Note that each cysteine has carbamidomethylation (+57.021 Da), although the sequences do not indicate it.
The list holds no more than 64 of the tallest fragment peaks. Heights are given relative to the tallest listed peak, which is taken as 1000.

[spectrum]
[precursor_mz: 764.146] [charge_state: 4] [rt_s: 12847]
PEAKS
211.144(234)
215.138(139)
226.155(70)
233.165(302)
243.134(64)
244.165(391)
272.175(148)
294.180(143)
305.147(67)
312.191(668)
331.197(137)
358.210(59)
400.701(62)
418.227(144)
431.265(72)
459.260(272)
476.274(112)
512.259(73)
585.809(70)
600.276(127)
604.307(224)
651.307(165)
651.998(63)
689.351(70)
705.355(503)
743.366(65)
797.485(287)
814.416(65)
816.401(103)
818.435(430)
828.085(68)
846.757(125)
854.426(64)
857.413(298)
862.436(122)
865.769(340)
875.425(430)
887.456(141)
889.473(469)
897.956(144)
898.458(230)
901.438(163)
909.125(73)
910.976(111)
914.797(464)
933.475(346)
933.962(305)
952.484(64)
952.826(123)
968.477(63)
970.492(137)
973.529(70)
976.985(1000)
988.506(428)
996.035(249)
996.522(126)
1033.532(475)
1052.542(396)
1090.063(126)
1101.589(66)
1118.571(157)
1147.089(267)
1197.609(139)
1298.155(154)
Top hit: TPIFGGSTGGLLSAAEREEKYAITWSSPK
Match confidence: 0.99
Modified residues: none; Formula: C137H213N35O44; Theoretical neutral mass: 3052.5506 Da; Intensity explained: 77%; Bonds covered: 20 of 28
Assignments: 976.985 -> y17^2; 312.191 -> b3; 705.355 -> y6; 1033.532 -> y18^2; 889.473 -> y8; 914.797 -> y26^3; 818.435 -> y7; 875.425 -> b10; 988.506 -> b11; 1052.542 -> y9; 244.165 -> y2; 933.475 -> y16^2; 865.769 -> y25^3; 857.413 -> b10-18; 459.260 -> b4; 1147.089 -> y21^2; 211.144 -> internal PI; 898.458 -> y15^2+i; 604.307 -> y5; 1118.571 -> b22^2; 1298.155 -> y25^2; 897.956 -> y15^2; 418.227 -> y4; 294.180 -> b3-18; 1197.609 -> y22^2; 215.138 -> internal IT; 970.492 -> b11-18; 331.197 -> y3; 1090.063 -> y19^2; 846.757 -> y24^3; 952.826 -> y27^3+i; 862.436 -> y14^2; 431.265 -> a4; 689.351 -> y18^3; 226.155 -> y2-18; 1101.589 -> b12; 743.366 -> b8-18; 952.484 -> y27^3; 968.477 -> y17-17^2; 358.210 -> internal PIF

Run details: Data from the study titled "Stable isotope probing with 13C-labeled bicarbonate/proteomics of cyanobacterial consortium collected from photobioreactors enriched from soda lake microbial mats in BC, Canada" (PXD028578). Sample organism: Phormidium sp. OSCR. Sample details: material: cell pellet; treatment: 13C-bicarbonate (2% 13C); setting: stirred photobioreactor, 16:8 h light:dark. The protease used was trypsin. For these measurements the instrument was Q Exactive and fragmentation was done by HCD.